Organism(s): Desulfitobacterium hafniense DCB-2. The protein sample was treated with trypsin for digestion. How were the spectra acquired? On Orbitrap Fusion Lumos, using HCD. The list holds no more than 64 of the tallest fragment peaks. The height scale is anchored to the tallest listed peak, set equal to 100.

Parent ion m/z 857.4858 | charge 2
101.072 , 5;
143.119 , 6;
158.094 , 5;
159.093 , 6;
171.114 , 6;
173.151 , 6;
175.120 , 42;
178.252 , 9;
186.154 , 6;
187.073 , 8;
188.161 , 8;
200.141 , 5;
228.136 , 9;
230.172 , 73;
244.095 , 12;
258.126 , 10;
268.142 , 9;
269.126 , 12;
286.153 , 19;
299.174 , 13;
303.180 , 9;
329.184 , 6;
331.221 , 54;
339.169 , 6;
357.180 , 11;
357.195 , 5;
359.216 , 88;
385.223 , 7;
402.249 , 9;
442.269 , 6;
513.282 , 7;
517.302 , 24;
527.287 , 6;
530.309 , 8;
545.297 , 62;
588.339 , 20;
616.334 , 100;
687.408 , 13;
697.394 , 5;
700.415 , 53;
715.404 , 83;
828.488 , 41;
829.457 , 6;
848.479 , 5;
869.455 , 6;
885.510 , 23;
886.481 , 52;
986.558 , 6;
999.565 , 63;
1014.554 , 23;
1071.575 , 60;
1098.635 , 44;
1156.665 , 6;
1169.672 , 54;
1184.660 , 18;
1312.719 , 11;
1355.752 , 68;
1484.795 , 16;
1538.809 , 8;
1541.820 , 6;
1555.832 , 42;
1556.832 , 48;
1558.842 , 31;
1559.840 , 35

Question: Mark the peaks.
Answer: 175.120 y(1) +R; 303.180 y(2) +Q; 402.249 y(3) +V; 530.309 y(4) +Q; 700.415 y(6) +GI; 829.457 y(7) +E; 886.481 y(8) +G; 999.565 y(9) +L; 1098.635 y(10) +V; 1169.672 y(11) +A; 1355.752 y(12) +W; 359.216 b(1) +[TMT6plex]-E; 545.297 b(2) +W; 616.334 b(3) +A; 715.404 b(4) +V; 828.488 b(5) +L; 885.510 b(6) +G; 1014.554 b(7) +E; 1071.575 b(8) +G; 1184.660 b(9) +I; 1312.719 b(10) +Q; 158.094 y(1)-NH3; 286.153 y(2)-NH3; 385.223 y(3)-NH3; 513.282 y(4)-NH3; 869.455 y(8)-NH3; 527.287 b(2)-H2O; 697.394 b(4)-H2O; 331.221 a(1); 517.302 a(2); 588.339 a(3); 687.408 a(4); 986.558 a(7); 1156.665 a(9); 848.479 precursor-H2O++; 143.119 int. AV-CO; 171.114 int. AV; 187.073 int. GE; 200.141 int. QV-CO; 228.136 int. QV; 244.095 int. GEG; 258.126 int. WA; 299.174 int. GIQ; 357.180 int. LGEG; 357.195 int. WAV; 101.072 imm(Q); 159.093 imm(W); 230.172 tag ion

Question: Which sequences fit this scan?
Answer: [TMT6plex]-EWAVLGEGIQVQR - 99%

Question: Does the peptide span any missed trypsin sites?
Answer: None.